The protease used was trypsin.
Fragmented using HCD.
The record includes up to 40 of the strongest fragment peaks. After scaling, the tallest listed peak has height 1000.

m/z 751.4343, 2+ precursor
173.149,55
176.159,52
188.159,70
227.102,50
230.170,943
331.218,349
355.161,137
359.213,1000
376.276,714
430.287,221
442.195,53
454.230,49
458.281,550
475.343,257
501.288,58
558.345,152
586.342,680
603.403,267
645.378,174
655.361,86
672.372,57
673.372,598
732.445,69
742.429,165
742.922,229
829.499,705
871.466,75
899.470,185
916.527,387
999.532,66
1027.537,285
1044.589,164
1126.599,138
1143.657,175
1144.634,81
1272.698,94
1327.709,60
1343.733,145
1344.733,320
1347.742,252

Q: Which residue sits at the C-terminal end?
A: Lysine, written K.

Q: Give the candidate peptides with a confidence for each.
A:
* [TMT6plex]-EVQSPEQVK[TMT6plex]	99%

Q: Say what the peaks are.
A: 227.102 [int(PE)], 230.170 [intact tag], 331.218 [a1+], 355.161 [int(PEQ)], 359.213 [b1+], 376.276 [y1+], 430.287 [a2+], 442.195 [int(QSPE)], 454.230 [int(PEQV)], 458.281 [b2+], 475.343 [y2+], 558.345 [a3+], 586.342 [b3+], 603.403 [y3+], 645.378 [a4+], 655.361 [b4-H2O+], 673.372 [b4+], 732.445 [y4+], 742.429 [prec-H2O++], 742.922 [prec-NH3++], 829.499 [y5+], 899.470 [b6+], 916.527 [y6+], 1044.589 [y7+], 1126.599 [b8+], 1143.657 [y8+]

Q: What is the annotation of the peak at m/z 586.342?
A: The identity of the m/z 586.342 peak is b3+: the first 3 residues (EVQ), charge 1+.

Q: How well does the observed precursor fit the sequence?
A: The calculated value is m/z 751.4350, and the resulting error is -0.9 ppm.